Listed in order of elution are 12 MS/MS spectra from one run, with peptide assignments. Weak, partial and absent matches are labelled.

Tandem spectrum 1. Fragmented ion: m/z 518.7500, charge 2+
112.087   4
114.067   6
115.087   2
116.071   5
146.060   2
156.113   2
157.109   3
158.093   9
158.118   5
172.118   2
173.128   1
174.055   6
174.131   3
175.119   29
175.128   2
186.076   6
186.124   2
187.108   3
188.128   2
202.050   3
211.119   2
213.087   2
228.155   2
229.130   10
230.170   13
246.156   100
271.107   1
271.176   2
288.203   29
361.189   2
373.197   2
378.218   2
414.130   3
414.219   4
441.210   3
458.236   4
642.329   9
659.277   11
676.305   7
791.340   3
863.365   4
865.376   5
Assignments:
112.087,immonium R-NH3
157.109,y1-H2O
158.093,y1-NH3
175.119,y1
213.087,int PD
229.130,y2-NH3
230.170,tag ion
246.156,y2
361.189,y3
441.210,y4-NH3
458.236,y4
676.305,b4
791.340,b5
Interpretation: [+229.1629]-DVPPDAR plus a calcium ion in place of two protons (+37.947 Da), site not determined
Probability correct: 90%
Other candidates: n/a
Protein match: Trophoblast glycoprotein-like (Tpbgl, Q8C013)
Species: Mus musculus

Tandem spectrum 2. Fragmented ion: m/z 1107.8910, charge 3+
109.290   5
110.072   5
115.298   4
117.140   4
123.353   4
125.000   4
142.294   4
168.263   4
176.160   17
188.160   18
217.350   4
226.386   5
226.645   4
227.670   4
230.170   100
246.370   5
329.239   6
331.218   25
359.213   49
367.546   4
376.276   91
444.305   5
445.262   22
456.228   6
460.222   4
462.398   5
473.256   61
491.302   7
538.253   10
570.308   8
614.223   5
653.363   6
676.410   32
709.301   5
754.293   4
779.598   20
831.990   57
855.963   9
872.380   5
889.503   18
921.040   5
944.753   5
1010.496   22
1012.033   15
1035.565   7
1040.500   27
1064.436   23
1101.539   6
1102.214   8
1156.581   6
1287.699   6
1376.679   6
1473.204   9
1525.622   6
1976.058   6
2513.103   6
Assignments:
230.170,tag ion
331.218,a1
359.213,b1
376.276,y1
445.262,a2
456.228,b2-NH3
473.256,b2
491.302,y2
538.253,int PPVED
570.308,b3
653.363,y9^2
831.990,y10^2
889.503,y11^2
1010.496,b7
1035.565,y7
1101.539,precursor-H2O^3
1287.699,y9-H2O
1473.204,b22^2
Interpretation: [+229.1629]-ENPPVEDSSDEDDK[+229.1629]RNPGNLYDK[+229.1629] picked at isotope +1
Probability correct: 90%
Other candidates: n/a
Elemental formula: C132[13C]12H225N34[15N]3O52
Bond coverage: 10 of 22
Protein match: Dolichyl-diphosphooligosaccharide--protein glycosyltransferase subunit STT3B (Stt3b, Q3TDQ1)
Species: Mus musculus

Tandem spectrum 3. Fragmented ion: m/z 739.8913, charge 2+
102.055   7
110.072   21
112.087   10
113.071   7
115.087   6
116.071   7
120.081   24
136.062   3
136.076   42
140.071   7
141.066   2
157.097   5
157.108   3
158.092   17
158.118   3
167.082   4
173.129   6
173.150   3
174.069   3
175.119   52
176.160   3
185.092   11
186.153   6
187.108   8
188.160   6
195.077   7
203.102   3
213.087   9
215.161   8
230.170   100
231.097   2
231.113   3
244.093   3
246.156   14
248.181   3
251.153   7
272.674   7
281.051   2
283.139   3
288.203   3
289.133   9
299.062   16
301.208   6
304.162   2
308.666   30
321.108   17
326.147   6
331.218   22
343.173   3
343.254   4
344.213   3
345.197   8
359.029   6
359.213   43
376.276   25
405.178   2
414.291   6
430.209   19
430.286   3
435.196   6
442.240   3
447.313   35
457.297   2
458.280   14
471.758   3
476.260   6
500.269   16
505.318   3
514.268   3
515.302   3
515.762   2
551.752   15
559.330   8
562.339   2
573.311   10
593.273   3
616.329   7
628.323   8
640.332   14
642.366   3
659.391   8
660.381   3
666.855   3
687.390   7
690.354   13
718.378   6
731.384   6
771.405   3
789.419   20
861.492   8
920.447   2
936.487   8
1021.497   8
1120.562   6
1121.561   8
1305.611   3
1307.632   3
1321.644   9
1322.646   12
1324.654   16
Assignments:
102.055,immonium E
112.087,immonium R-NH3
120.081,immonium F
157.108,y1-H2O
158.092,y1-NH3
175.119,y1
230.170,tag ion
246.156,y2
326.147,y3-NH3
331.218,a1
343.173,y3
359.213,b1
430.286,a2
442.240,y4
458.280,b2
559.330,b3
642.366,b4-H2O
660.381,b4
690.354,y6
771.405,b5-H2O
789.419,b5
920.447,y8
936.487,b6
1021.497,y9
1120.562,y10
1121.561,y10 M+1
Interpretation: [+229.1629]-EVTTEFTVD[-18.0106]AR
Probability correct: 90%
Other candidates: n/a
Elemental formula: C62[13C]4H104N15[15N]O22
Bond coverage: 10 of 10
Protein match: Filamin-C (Flnc, Q8VHX6)
Species: Mus musculus

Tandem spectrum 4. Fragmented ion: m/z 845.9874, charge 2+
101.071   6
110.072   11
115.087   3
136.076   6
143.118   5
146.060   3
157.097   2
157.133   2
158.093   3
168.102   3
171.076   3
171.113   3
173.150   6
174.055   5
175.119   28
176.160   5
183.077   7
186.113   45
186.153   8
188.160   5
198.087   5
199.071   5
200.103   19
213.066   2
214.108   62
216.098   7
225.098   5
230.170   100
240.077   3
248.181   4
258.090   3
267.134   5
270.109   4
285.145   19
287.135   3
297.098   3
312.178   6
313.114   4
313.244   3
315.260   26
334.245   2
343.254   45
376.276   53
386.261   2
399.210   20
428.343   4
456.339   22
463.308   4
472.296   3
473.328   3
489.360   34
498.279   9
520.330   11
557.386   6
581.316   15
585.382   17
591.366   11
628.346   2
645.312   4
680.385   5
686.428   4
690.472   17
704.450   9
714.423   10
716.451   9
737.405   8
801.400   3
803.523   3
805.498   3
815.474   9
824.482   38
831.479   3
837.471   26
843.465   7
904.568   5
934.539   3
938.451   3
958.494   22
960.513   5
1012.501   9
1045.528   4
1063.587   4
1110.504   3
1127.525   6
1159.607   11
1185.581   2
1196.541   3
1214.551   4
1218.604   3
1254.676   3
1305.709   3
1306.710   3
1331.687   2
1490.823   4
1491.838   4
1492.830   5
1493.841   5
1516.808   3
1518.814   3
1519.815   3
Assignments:
230.170,tag ion
315.260,a1
343.254,b1
376.276,y1
428.343,a2
456.339,b2
489.360,y2
557.386,a3
585.382,b3
686.428,a4
714.423,b4
815.474,a5
843.465,b5
958.494,b6
1045.528,b7
Interpretation: [+229.1629]-LLEEEDSRLK[+229.1629] picked at isotope +1
Probability correct: 90%
Other candidates: n/a
Elemental formula: C68[13C]8H130N16[15N]2O24
Bond coverage: 9 of 9
Protein match: Coiled-coil domain-containing protein 124 (Ccdc124, Q9D8X2)
Species: Mus musculus

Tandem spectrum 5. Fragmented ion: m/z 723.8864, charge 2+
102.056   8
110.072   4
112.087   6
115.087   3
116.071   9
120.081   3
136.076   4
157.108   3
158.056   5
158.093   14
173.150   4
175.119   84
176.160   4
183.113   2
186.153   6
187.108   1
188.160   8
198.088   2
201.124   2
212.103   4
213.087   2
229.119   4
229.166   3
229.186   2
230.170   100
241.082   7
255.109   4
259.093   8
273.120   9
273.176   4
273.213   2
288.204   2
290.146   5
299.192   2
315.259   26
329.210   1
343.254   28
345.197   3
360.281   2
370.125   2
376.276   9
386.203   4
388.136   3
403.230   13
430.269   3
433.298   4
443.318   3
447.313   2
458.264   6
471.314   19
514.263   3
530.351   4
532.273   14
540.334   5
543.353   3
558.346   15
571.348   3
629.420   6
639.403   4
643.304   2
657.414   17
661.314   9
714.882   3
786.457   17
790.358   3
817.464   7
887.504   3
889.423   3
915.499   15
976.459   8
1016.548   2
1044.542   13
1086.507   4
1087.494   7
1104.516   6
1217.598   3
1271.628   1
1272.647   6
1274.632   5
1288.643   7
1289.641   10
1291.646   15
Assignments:
102.056,immonium E
112.087,immonium R-NH3
157.108,y1-H2O
158.093,y1-NH3
175.119,y1
187.108,int SV
201.124,int VE-CO
229.119,int VE
230.170,tag ion
241.082,int EE-H2O
259.093,int EE
273.120,y2-NH3
290.146,y2
315.259,a1
343.254,b1
370.125,int EEE-H2O
386.203,y3-NH3
388.136,int EEE
403.230,y3
443.318,a2
471.314,b2
514.263,y4-H2O
530.351,a3
532.273,y4
540.334,b3-H2O
558.346,b3
629.420,a4
639.403,b4-H2O
643.304,y5-H2O
657.414,b4
661.314,y5
714.882,precursor-H2O^2
786.457,b5
790.358,y6
887.504,a6
889.423,y7
915.499,b6
976.459,y8
1016.548,a7
1044.542,b7
1086.507,y9-H2O
1087.494,y9-NH3
1104.516,y9
1272.647,b9
Interpretation: [+229.1629]-IQSVEEELDR
Probability correct: 75%
Other candidates: n/a

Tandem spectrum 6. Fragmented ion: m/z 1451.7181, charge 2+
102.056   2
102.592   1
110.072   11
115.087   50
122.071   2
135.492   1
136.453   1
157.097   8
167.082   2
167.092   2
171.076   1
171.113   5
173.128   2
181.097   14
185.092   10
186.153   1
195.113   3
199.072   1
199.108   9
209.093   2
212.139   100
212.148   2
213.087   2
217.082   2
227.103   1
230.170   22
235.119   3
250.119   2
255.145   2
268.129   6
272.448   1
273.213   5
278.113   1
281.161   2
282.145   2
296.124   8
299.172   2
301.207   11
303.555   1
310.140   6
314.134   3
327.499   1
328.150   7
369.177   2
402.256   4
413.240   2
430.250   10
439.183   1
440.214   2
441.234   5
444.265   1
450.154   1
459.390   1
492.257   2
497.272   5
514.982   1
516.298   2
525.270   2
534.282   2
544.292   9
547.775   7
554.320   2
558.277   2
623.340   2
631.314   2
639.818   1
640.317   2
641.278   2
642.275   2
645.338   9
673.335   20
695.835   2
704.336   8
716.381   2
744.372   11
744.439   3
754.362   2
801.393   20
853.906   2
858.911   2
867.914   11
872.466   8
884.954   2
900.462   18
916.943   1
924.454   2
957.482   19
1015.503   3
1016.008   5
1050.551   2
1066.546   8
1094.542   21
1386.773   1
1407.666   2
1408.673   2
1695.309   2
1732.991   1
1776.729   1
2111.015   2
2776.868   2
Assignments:
102.056,immonium E
110.072,immonium H
195.113,y2-H2O
230.170,tag ion
273.213,a1
282.145,y3-H2O
296.124,int PSE-H2O
301.207,b1
310.140,int EPT-H2O
314.134,int PSE
328.150,int EPT
402.256,a2
430.250,b2
441.234,int PTEI
516.298,a3
544.292,b3
554.320,int PTEIL
641.278,int PSEPTE
645.338,a4
673.335,b4
716.381,a5
744.372,b5
801.393,b6
858.911,b15-H2O^2
867.914,b15^2
872.466,a7
900.462,b7
924.454,b16^2
957.482,b8
1015.503,b18-H2O^2
1016.008,b18-H2O^2 M+1
1066.546,a9
1094.542,b9
1407.666,b12
1408.673,b12 M+1
Interpretation: [+229.1629]-AENEAGVGHPSEPTEILSIEDPTSPP
Probability correct: 90%
Other candidates: n/a
Elemental formula: C122[13C]4H197N30[15N]O47
Bond coverage: 12 of 25
Protein match: Titin (Ttn, A2ASS6)
Species: Mus musculus
Termini: one end was not made by the enzyme

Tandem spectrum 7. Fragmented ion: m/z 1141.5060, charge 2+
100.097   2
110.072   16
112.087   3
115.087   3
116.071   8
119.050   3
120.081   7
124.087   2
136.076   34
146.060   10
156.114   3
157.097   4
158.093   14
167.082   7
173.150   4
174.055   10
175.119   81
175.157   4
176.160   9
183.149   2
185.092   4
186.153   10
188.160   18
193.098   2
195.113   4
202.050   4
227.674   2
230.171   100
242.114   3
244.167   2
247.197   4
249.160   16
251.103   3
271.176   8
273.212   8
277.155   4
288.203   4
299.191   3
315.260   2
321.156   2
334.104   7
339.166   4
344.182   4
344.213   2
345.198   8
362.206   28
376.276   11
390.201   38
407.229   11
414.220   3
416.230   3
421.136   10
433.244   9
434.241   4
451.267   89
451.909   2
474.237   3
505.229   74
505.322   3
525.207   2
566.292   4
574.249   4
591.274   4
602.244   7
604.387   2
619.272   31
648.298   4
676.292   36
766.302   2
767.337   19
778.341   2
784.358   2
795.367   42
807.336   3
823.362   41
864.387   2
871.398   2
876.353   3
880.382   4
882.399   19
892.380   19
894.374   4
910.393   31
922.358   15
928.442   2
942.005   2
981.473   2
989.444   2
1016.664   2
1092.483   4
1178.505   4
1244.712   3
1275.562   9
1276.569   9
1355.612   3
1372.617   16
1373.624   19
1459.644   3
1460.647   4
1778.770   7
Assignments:
112.087,immonium R-NH3
120.081,immonium F
136.076,immonium Y
157.097,int SP-CO
158.093,y1-NH3
167.082,int SP-H2O
175.119,y1
185.092,int SP
195.113,int PP
230.171,tag ion
242.114,int PSG
249.160,int YL-CO
251.103,int YS
271.176,y2-NH3
277.155,int YL
288.203,y2
334.104,int W[+31.9898]D
339.166,int PPSG
362.206,a1
390.201,b1
421.136,int SW[+31.9898]D
434.241,y3-NH3
451.267,y3
505.229,b2
566.292,y4
591.274,a3
602.244,b3-NH3
619.272,b3
648.298,a4
676.292,b4
767.337,y5-NH3
784.358,y5
795.367,a5
823.362,b5
871.398,y6
880.382,y15-H2O^2
882.399,a6
892.380,b6-H2O
910.393,b6
989.444,b7-H2O
1178.505,y9
1275.562,y10
1276.569,y10 M+1
1372.617,y11
1373.624,y11 M+1
1459.644,y12
1460.647,y12 M+1
Interpretation: [+229.1629]-C[+57.0215]DNGFSPPSGYSW[+31.9898]DYLR
Probability correct: 90%
Other candidates: n/a
Elemental formula: C98[13C]4H141N24[15N]O33S
Bond coverage: 14 of 16

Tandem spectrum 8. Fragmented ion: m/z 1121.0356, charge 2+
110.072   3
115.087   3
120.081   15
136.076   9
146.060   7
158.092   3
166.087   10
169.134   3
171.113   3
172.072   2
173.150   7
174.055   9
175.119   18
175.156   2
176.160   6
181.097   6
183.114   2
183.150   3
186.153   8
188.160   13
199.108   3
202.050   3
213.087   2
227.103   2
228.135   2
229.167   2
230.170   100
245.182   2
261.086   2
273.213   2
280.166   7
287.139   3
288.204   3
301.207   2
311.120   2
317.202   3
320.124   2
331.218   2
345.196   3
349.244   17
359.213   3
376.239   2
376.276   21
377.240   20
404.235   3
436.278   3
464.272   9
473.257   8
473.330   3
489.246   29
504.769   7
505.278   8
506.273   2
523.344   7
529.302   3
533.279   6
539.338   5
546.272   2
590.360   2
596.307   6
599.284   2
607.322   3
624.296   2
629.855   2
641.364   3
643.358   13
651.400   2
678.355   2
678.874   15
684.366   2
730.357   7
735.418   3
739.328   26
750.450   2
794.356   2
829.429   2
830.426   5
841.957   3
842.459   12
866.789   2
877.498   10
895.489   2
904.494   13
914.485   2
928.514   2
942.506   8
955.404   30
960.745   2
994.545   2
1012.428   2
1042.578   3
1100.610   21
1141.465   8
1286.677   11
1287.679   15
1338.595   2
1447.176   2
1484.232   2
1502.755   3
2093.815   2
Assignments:
120.081,immonium F
158.092,y1-NH3
175.119,y1
230.170,tag ion
288.204,y2
349.244,a1
377.240,b1
436.278,a2
464.272,b2
489.246,y3-NH3
506.273,y3
596.307,a3
607.322,y4
624.296,b3
739.328,b4
904.494,y7
955.404,b6
1012.428,b7
1100.610,y9
1141.465,b8
1286.677,y11
1287.679,y11 M+1
1502.755,y13
Interpretation: [+229.1629]-FSC[+57.0215]DTDGEPVPTVTW[+31.9898]LR
Probability correct: 90%
Other candidates: n/a
Elemental formula: C95[13C]4H150N23[15N]O33S
Bond coverage: 12 of 16
Protein match: Titin (Ttn, A2ASS6)
Species: Mus musculus

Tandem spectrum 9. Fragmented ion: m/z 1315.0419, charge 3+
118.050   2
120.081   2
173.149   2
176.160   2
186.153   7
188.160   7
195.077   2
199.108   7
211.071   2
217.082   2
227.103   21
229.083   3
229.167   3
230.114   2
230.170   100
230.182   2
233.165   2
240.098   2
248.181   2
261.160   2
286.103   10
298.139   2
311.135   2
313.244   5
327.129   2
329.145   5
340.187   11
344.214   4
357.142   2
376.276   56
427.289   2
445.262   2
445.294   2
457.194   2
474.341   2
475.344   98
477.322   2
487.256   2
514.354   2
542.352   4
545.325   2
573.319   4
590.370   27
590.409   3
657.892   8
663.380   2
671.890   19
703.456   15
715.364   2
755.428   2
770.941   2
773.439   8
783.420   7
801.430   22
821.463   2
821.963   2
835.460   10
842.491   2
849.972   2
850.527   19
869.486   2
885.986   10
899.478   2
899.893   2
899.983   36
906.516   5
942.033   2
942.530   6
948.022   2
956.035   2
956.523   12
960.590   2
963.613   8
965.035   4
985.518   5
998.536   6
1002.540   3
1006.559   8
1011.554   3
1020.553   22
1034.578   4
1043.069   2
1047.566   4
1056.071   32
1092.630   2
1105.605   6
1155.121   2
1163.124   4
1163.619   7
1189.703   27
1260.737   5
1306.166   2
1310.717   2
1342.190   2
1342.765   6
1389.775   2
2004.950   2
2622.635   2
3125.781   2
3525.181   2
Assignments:
120.081,immonium F
199.108,int PT
217.082,int DT
227.103,int PE
230.114,int TQ
230.170,tag ion
233.165,int IF-CO
261.160,int IF
298.139,int EAP
311.135,int QEA-H2O
329.145,int QEA
340.187,int PEI
376.276,y1
427.289,int SK[+229.1629]-H2O
445.294,int SK[+229.1629]
457.194,int PTEE
475.344,y2
487.256,int PEIF
542.352,int PSK[+229.1629]
545.325,a4
573.319,b4
590.370,y3
663.380,b8-NH3^2
671.890,b8^2
703.456,y4
715.364,int PEIFLD
770.941,b10^2
773.439,a5
783.420,b5-H2O
801.430,b5
835.460,b11^2
850.527,y5
899.983,b12^2
956.523,b13^2
963.613,y6
985.518,b7
1011.554,b14-H2O^2
1020.553,b14^2
1047.566,b15-NH3^2
1056.071,b15^2
1105.605,b16^2
1163.124,b17^2
1163.619,b17^2 M+1
1189.703,y8
1260.737,y9
1342.190,b20^2
1342.765,b8
1389.775,y10
Interpretation: [+229.1629]-QGASK[+100.0160]PSK[+229.1629]PTEEIQAVDTQEAPEIFLDVK[+229.1629]
Probability correct: 90%
Other candidates: n/a
Elemental formula: C166[13C]12H287N38[15N]3O58
Bond coverage: 21 of 28
Protein match: Titin (Ttn, A2ASS6)
Species: Mus musculus

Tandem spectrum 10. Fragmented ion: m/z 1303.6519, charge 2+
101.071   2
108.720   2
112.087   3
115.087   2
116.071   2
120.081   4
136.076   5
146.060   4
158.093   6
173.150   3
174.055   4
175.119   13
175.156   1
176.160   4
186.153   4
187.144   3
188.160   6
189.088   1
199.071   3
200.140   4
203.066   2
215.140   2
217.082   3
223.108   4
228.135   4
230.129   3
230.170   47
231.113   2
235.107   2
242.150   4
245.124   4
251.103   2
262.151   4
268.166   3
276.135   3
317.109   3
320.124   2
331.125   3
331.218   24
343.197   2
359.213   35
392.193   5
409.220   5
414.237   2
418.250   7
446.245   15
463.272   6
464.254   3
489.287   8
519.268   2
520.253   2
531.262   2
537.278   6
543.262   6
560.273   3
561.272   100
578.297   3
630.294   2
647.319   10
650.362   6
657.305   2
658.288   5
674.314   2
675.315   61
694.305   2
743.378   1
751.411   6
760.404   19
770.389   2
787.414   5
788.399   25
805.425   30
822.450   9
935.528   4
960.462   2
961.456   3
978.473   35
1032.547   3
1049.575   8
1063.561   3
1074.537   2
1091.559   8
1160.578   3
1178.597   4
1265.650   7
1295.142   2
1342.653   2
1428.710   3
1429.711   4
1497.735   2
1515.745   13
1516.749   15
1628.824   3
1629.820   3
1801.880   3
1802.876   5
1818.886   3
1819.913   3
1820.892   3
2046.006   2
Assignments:
101.071,immonium Q
112.087,immonium R-NH3
120.081,immonium F
136.076,immonium Y
158.093,y1-NH3
175.119,y1
187.144,int TL-CO
189.088,int SE-CO
199.071,int SE-H2O
200.140,int NI-CO
203.066,int SD
215.140,int TL
217.082,int SE
223.108,int SY-CO
228.135,int NI
230.170,tag ion
235.107,int FS
242.150,int LQ
245.124,y2-NH3
251.103,int SY
262.151,y2
276.135,int QF
317.109,int SDN
331.125,int SEN
331.218,a1
343.197,int TLQ
359.213,b1
392.193,y3-NH3
409.220,y3
414.237,int ATLQ
418.250,a2
446.245,b2
519.268,y4-H2O
520.253,y4-NH3
537.278,y4
543.262,b3-H2O
561.272,b3
647.319,a4
650.362,y5
657.305,b4-H2O
658.288,b4-NH3
675.315,b4
751.411,y6
760.404,a5
770.389,b5-H2O
788.399,b5
805.425,y7-NH3
822.450,y7
935.528,y8
960.462,b6-H2O
961.456,b6-NH3
978.473,b6
1032.547,y9-NH3
1049.575,y9
1063.561,a7
1074.537,b7-NH3
1091.559,b7
1160.578,b8-H2O
1178.597,b8
1265.650,y11
1295.142,precursor-NH3^2
1497.735,y13-H2O
1515.745,y13
1516.749,y13 M+1
1628.824,y14
1629.820,y14 M+1
1801.880,y15-NH3
1802.876,y15-NH3 M+1
Interpretation: [+229.1629]-ESDNIW[+3.9949]ISYSENIATLQFSR
Probability correct: 90%
Other candidates: n/a
Elemental formula: C112[13C]4H177N28[15N]O39
Bond coverage: 18 of 19
Protein match: Titin (Ttn, A2ASS6)
Species: Mus musculus

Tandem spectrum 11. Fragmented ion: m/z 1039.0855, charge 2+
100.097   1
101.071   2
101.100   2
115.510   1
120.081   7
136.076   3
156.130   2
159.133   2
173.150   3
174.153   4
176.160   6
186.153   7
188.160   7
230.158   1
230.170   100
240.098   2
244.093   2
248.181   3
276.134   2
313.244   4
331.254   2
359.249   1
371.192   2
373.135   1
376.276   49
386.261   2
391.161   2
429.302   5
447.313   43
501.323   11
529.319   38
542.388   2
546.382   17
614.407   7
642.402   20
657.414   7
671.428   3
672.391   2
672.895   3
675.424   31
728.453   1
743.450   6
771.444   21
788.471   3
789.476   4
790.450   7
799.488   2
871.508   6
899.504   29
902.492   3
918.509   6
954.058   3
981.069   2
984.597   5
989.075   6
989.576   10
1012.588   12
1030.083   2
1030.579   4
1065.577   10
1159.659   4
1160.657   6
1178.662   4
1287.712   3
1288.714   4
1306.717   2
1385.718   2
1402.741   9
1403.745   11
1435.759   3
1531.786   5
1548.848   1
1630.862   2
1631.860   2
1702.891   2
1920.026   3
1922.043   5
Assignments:
101.071,immonium Q
120.081,immonium F
230.170,tag ion
244.093,int QD
276.134,int FQ
359.249,y1-NH3
371.192,int LEQ
373.135,int QDE
376.276,y1
391.161,int FQD
429.302,y2-H2O
447.313,y2
501.323,a2
529.319,b2
546.382,y3
614.407,a3
642.402,b3
657.414,y4-H2O
675.424,y4
743.450,a4
771.444,b4
790.450,y5
871.508,a5
899.504,b5
918.509,y6
984.597,a6
1012.588,b6
1030.083,precursor-H2O^2
1030.579,precursor-NH3^2
1065.577,y7
1159.659,b7
1160.657,y8-H2O
1178.662,y8
1287.712,b8
1288.714,y9-H2O
1306.717,y9
1385.718,b9-NH3
1402.741,b9
1403.745,b9 M+1
1435.759,y10
1531.786,b10
1548.848,y11
1630.862,b11
1631.860,b11 M+1
Interpretation: [+229.1629]-AK[+100.0160]LEQLFQDEVAK[+229.1629]
Probability correct: 90%
Other candidates: n/a
Elemental formula: C88[13C]8H155N19[15N]2O29
Bond coverage: 11 of 12
Protein match: Plectin (Plec, Q9QXS1)
Species: Mus musculus

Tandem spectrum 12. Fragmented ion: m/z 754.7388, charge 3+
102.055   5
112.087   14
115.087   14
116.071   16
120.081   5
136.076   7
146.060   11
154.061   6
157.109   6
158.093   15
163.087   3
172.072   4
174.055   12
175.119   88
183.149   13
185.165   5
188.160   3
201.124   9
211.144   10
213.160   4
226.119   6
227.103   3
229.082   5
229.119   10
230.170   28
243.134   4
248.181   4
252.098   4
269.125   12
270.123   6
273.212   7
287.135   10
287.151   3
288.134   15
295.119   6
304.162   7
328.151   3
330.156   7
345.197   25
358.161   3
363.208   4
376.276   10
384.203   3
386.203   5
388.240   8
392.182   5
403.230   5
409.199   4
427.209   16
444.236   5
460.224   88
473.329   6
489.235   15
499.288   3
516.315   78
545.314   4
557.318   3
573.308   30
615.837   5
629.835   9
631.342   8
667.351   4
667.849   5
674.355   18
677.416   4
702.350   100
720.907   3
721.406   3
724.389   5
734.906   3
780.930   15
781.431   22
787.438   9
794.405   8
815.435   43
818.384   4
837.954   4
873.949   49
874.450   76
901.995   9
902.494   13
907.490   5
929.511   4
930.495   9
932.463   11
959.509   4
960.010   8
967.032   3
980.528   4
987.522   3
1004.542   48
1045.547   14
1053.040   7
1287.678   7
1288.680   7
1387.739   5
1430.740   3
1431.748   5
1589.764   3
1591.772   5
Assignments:
102.055,immonium E
112.087,immonium R-NH3
136.076,immonium Y
157.109,y1-H2O
158.093,y1-NH3
175.119,y1
183.149,int LP-CO
185.165,int LV-CO
201.124,int DL-CO
211.144,int LP
213.160,int LV
229.119,int DL
230.170,tag ion
243.134,int LE
287.135,y2-NH3
288.134,int PW[+3.9949]
304.162,y2
345.197,b1
358.161,int DLE
386.203,y3-NH3
392.182,int LYD
403.230,y3
444.236,int PW[+3.9949]R
460.224,b2
489.235,int PLYD
499.288,y4-NH3
516.315,y4
545.314,a3
557.318,int LPW[+3.9949]R
573.308,b3
629.835,b8^2
631.342,y5
667.351,y10-NH3^2
667.849,y10-NH3^2 M+1
674.355,a4
702.350,b4
724.389,y11^2
734.906,b10^2
780.930,y12^2
781.431,y12^2 M+1
787.438,a5
794.405,y6
815.435,b5
873.949,b12^2
874.450,b12^2 M+1
901.995,y14^2
902.494,y14^2 M+1
907.490,y7
930.495,b13^2
959.509,y15^2
960.010,y15^2 M+1
987.522,y8-NH3
1004.542,y8
1430.740,y11-NH3
1431.748,y11-NH3 M+1
Interpretation: [+229.1629]-DDLELPW[+3.9949]RPLYDLVER
Probability correct: 85%
Other candidates: n/a
Elemental formula: C100[13C]4H161N24[15N]O31
Bond coverage: 13 of 15
Protein match: Proteasome activator complex subunit 4 (Psme4, Q5SSW2)
Species: Mus musculus

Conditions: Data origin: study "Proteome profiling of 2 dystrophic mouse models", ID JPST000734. Source organism: Mus musculus. Sample details: strain: C57BL/6 background; material: tibialis anterior muscle; health: mixed: healthy and Duchenne muscular dystrophy models; time: 80 weeks of age; multiplexed genotypes: wild type, mdx, mdx52 (3 mice each); fraction: IEF fraction 20. The proteins were cleaved with trypsin. Fragment spectra were generated by HCD and measured on Q Exactive.